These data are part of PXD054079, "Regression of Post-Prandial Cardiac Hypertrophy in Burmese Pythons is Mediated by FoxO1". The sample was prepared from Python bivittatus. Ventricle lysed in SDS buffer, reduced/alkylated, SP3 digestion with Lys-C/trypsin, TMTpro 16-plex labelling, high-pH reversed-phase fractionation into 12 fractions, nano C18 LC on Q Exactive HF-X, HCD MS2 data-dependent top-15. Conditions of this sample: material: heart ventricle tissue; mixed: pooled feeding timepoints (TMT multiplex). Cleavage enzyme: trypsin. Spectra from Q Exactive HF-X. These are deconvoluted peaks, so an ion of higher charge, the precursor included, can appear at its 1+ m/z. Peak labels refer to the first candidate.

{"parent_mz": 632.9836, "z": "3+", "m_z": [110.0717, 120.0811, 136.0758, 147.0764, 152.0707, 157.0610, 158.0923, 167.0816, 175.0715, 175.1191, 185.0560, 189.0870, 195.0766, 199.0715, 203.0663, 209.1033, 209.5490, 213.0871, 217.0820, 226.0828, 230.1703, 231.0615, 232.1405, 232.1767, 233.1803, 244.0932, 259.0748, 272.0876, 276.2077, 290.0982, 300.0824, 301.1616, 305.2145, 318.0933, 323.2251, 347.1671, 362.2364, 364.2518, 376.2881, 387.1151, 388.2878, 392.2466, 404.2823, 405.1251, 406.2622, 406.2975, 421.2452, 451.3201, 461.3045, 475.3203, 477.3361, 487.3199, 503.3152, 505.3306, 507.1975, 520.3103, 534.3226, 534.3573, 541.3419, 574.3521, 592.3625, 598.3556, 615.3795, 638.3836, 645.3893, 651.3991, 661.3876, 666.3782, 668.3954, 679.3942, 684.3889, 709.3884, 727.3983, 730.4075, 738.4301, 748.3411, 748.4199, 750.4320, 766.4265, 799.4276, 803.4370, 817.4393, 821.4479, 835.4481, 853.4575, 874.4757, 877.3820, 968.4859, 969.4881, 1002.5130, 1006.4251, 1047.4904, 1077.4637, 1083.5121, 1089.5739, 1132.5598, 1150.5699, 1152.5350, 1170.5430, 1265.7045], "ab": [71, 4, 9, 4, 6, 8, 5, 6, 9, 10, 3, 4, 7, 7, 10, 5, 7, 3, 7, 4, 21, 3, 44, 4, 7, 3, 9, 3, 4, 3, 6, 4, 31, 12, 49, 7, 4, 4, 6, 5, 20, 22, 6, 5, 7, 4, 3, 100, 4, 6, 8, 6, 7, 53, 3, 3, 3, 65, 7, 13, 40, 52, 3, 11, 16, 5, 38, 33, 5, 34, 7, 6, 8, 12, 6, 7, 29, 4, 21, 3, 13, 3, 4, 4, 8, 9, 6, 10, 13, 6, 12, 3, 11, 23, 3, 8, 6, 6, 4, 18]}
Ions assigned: 451.3201 -> y1, 598.3556 -> y2, 727.3983 -> y3, 392.2466 -> b1, 505.3306 -> b2, 592.3625 -> b3, 679.3942 -> b4, 766.4265 -> b5, 853.4575 -> b6, 968.4859 -> b7, 1083.5121 -> b8, 1170.5430 -> b9, 534.3573 -> y2-CH4SO, 709.3884 -> y3-H2O, 750.4320 -> y4-CH4SO, 487.3199 -> b2-H2O, 574.3521 -> b3-H2O, 661.3876 -> b4-H2O, 748.4199 -> b5-H2O, 835.4481 -> b6-H2O, 1152.5350 -> b9-H2O, 364.2518 -> a1, 477.3361 -> a2, 651.3991 -> a4, 738.4301 -> a5, 272.0876 -> internal SSD-H2O, 290.0982 -> internal SSD, 300.0824 -> internal SDD-H2O, 318.0933 -> internal SDD, 405.1251 -> internal SSDD, 305.2145 -> cleaved tag
Candidates:
1. (tmtpro)-SLSSSSDDSEM(ox)K(tmtpro), probability 0.99
Modifications: a TMTpro tag on the N-terminus, oxidation on M11 and a TMTpro tag on K12; Calculated monoisotopic mass: 1895.9279 Da; Error: +0.5 ppm; Matched intensity: 49%; Bond coverage: 11 of 11; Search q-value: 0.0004; Source protein: Vesicle-associated membrane protein-associated protein B (LOC103066785, A0A9F2R6D1)